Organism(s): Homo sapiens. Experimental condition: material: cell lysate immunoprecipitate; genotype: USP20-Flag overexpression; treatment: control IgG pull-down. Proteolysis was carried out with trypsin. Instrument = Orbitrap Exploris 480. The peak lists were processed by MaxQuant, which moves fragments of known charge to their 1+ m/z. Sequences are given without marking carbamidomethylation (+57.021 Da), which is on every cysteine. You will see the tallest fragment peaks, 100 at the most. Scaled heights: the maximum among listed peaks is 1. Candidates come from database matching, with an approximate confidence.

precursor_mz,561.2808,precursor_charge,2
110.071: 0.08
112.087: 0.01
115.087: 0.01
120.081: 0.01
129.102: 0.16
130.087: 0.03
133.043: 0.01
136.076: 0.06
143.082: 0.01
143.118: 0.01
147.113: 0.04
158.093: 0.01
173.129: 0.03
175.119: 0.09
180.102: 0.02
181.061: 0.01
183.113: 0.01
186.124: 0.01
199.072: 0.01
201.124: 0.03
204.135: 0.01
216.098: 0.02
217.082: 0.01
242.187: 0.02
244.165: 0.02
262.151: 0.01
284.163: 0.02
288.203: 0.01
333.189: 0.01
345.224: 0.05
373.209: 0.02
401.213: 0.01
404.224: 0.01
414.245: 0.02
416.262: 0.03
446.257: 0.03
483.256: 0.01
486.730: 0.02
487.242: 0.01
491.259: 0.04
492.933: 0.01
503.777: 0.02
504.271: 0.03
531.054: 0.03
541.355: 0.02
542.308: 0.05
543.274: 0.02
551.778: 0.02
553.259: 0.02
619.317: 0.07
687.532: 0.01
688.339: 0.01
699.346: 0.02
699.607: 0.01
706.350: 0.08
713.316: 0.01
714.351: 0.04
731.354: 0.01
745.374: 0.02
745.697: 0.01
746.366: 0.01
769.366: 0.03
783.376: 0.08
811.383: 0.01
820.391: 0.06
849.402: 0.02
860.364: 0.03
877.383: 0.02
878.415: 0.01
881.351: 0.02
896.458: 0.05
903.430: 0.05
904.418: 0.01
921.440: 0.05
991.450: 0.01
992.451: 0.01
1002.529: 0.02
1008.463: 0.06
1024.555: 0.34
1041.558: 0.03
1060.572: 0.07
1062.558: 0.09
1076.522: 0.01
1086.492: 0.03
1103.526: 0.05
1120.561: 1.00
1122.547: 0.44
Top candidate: ISTNSGASAASR
Confidence in the match: 0.99
PTMs: none | Formula: C43H76N16O19 | Backbone bonds with an ion: 10 of 11 | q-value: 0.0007 | Protein: TGF-beta-activated kinase 1 and MAP3K7-binding protein 2 (TAB2, Q9NYJ8) | Species: Homo sapiens | Specificity: one end was not made by the enzyme
Fragment matches:
175.119	y1
706.350	y8
619.317	y7
820.391	y9
1008.463	y11
921.440	y10
903.430	y10-H2O
491.259	y5
201.124	b2
173.129	a2
284.163	b3-H2O
688.339	y8-H2O
333.189	y3
158.093	y1-NH3
404.224	y4
992.451	y11-NH3+i
991.450	y11-NH3
262.151	y2
112.087	R-NH3 immonium
904.418	y10-NH3
183.113	b2-H2O